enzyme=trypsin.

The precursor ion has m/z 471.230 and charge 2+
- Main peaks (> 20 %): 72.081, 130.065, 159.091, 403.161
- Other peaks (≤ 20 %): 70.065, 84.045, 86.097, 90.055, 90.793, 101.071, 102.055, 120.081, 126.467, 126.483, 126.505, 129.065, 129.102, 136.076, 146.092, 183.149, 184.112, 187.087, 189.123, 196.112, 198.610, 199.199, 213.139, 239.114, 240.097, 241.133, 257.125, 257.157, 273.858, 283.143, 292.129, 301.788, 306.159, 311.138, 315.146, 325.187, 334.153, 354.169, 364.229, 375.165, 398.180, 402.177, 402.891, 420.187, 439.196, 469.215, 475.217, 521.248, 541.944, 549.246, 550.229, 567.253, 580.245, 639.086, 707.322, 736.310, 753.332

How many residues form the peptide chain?
The peptide has 7 residues.

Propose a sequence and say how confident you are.
QQYFWVA, 0.98

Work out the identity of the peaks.
90.06: y1
189.12: y2
257.13: b2
420.19: b3
567.25: b4
753.33: b5
239.11: b2-H2O
240.10: b2-NH3
402.18: b3-H2O
403.16: b3-NH3
549.25: b4-H2O
550.23: b4-NH3
736.31: b5-NH3
101.07: a1
283.14: int YF-CO
292.13: int QY
306.16: int FW-CO
311.14: int YF
334.15: int FW
439.20: int QYF
72.08: imm. V
84.05: imm. Q-NH3
120.08: imm. F
136.08: imm. Y
159.09: imm. W

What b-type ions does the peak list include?
b2, b3, b4 and b5.